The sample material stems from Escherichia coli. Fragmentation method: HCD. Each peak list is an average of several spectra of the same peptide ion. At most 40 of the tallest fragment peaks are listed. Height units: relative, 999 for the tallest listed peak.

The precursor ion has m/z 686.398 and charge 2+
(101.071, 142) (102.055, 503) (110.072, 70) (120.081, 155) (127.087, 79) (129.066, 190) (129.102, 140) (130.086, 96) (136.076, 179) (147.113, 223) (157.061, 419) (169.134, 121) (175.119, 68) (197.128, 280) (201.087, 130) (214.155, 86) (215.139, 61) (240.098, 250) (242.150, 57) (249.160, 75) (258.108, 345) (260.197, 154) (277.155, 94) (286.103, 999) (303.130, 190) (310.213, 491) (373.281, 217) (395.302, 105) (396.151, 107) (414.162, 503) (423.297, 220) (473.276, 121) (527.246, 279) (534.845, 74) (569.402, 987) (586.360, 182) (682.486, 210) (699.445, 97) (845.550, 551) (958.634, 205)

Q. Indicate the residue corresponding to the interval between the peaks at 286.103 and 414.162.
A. gap=128.059; residue=glutamine (Q); residue mass=128.059

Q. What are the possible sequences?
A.
#1 [+27.9949]-GAEQIYIPVLIK (near certain)

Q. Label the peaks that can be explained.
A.
147.11: y(1)
260.20: y(2)
373.28: y(3)
569.40: y(5)
682.49: y(6)
845.55: y(7)
958.63: y(8)
157.06: b(2)
286.10: b(3)
414.16: b(4)
527.25: b(5)
129.10: y(1)-H2O
130.09: y(1)-NH3
396.15: b(4)-H2O
129.07: a(2)
258.11: a(3)
169.13: int. PV-CO
197.13: int. PV
201.09: int. AE
214.16: int. QI-CO
242.15: int. QI
249.16: int. IY-CO
277.16: int. IY
310.21: int. IPV
423.30: int. IPVL
473.28: int. YIPV
101.07: imm(Q)
102.06: imm(E)
136.08: imm(Y)